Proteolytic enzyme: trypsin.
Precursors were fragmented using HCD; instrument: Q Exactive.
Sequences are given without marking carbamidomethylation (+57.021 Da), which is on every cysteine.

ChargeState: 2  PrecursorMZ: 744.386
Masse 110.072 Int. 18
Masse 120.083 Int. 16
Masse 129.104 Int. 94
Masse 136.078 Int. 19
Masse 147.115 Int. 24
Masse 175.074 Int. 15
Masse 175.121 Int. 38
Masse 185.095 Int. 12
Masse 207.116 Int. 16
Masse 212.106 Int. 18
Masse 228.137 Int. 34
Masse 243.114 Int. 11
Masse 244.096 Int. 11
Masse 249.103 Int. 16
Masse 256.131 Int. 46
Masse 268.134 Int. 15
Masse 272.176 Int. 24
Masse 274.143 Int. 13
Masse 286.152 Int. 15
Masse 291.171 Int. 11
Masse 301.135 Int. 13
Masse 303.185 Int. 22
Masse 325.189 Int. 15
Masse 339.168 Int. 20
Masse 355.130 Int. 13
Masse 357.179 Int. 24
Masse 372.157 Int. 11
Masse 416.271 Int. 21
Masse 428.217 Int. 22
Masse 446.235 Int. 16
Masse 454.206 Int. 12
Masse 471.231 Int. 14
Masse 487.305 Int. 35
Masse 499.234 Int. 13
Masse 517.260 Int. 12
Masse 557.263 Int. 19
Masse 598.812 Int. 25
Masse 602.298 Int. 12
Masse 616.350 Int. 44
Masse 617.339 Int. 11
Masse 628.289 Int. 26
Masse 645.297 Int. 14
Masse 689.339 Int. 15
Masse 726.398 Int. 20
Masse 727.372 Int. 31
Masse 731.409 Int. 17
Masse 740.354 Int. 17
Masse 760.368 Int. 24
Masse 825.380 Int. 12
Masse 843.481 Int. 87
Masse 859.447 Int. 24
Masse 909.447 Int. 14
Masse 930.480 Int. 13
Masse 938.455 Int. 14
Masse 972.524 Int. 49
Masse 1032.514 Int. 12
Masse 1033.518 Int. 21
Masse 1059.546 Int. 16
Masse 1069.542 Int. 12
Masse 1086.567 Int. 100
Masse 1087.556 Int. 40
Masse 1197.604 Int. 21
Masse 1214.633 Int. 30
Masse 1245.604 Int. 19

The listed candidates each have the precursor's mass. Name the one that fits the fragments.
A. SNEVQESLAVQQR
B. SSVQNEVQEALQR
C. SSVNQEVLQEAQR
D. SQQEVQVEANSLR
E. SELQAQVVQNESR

The answer is SSVQNEVQEALQR, option B. Compare the matched b and y ions: 1 for A, 10 for B, 7 for C, 1 for D and 1 for E.

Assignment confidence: 99%
Matched peaks:
| m/z | ion |
|---|---|
| 175.074 | b2+ |
| 175.121 | y1+ |
| 256.131 | b3-H2O+ |
| 274.143 | b3+ |
| 286.152 | y2-NH3+ |
| 303.185 | y2+ |
| 339.168 | int(EVQ-H2O) |
| 357.179 | int(EVQ) |
| 372.157 | int(QNE) |
| 416.271 | y3+ |
| 428.217 | int(VQEA) |
| 487.305 | y4+ |
| 598.812 | y10-H2O++ |
| 616.350 | y5+ |
| 645.297 | b6+ |
| 726.398 | y6-H2O+ |
| 843.481 | y7+ |
| 972.524 | y8+ |
| 1069.542 | y9-NH3+ |
| 1086.567 | y9+ |
| 1197.604 | y10-NH3+ |
| 1214.633 | y10+ |